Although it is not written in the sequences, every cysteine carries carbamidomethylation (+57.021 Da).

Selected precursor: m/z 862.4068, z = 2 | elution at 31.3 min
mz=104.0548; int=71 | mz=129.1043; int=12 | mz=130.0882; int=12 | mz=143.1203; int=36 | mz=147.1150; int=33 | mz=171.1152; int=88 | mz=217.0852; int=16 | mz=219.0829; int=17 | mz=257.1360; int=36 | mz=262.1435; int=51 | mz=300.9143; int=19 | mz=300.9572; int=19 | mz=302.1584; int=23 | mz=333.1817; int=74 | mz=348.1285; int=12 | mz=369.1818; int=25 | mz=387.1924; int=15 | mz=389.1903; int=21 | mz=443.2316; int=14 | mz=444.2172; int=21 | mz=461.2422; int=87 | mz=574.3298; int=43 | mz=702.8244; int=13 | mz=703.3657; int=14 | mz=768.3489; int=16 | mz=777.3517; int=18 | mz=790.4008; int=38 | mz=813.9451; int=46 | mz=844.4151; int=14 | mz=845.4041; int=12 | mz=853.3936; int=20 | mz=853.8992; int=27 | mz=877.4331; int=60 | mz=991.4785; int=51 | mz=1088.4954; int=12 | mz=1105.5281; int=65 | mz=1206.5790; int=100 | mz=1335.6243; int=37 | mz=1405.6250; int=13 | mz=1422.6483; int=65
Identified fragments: 147.1150 -> y(1); 262.1435 -> y(2); 333.1817 -> y(3); 461.2422 -> y(4); 574.3298 -> y(5); 703.3657 -> y(6); 790.4008 -> y(7); 877.4331 -> y(8); 991.4785 -> y(9); 1105.5281 -> y(10); 1206.5790 -> y(11); 1335.6243 -> y(12); 1422.6483 -> y(13); 777.3517 -> y(14)^2+; 171.1152 -> b(2); 302.1584 -> b(3); 389.1903 -> b(4); 129.1043 -> y(1)-H2O; 130.0882 -> y(1)-NH3; 443.2316 -> y(4)-H2O; 444.2172 -> y(4)-NH3; 1088.4954 -> y(10)-NH3; 1405.6250 -> y(13)-NH3; 702.8244 -> y(13)-H2O^2+; 768.3489 -> y(14)-H2O^2+; 143.1203 -> a(2); 853.3936 -> p-H2O^2+; 853.8992 -> p-NH3^2+; 217.0852 -> internal SE; 219.0829 -> internal MS; 348.1285 -> internal MSE; 104.0548 -> M immonium
Candidate sequences:
1. VAMSETNNSSEIQADK (prob. 99%)
Precursor error: +15.1 ppm
Backbone bonds with an ion: 14 of 15
Observed mass: 1722.799 Da
Order not fixed by the main ion series: V1-A2

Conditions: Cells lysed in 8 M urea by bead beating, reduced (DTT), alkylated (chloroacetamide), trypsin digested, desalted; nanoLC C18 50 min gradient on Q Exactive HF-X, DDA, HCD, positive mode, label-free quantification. Sample details: material: bacterial cells; medium: meat simulation medium; time: exponential growth phase. The digesting enzyme was trypsin. Fragmentation was carried out by HCD, with Q Exactive HF-X as the instrument.